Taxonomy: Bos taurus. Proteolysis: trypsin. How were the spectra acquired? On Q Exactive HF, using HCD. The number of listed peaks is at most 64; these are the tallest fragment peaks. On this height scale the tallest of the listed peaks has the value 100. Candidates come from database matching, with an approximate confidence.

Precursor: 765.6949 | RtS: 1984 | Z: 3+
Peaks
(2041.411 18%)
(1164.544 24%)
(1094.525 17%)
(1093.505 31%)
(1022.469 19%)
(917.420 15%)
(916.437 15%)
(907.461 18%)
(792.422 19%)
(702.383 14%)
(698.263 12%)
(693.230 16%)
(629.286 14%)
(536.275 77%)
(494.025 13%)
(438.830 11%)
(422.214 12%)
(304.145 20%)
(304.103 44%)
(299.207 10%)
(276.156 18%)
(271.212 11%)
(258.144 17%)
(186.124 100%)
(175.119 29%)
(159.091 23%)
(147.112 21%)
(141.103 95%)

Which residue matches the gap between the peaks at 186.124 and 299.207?
Gap 113.083: leucine or isoleucine (L/I), residue mass 113.084.

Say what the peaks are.
141.103	b2-H2O²⁺
147.112	y1
159.091	W immonium
186.124	b1
258.144	y2-H2O
271.212	a2
276.156	y2
299.207	b2
536.275	y4
792.422	y6
907.461	y7
916.437	b7
1022.469	y8
1093.505	y9
1164.544	y10

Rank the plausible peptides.
[+57.0215]-KLGEMWNNTAADDKQPYEK (prob. 85%); something unlisted (prob. 15%)

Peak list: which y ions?
y1, y2, y4, y6, y7, y8, y9 and y10.

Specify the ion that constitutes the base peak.
The peak at m/z 186.124 comes from b1, that is, the first residue (K), charge 1+.

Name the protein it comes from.
High mobility group protein B1 (HMGB1, P10103), residues 128 to 146.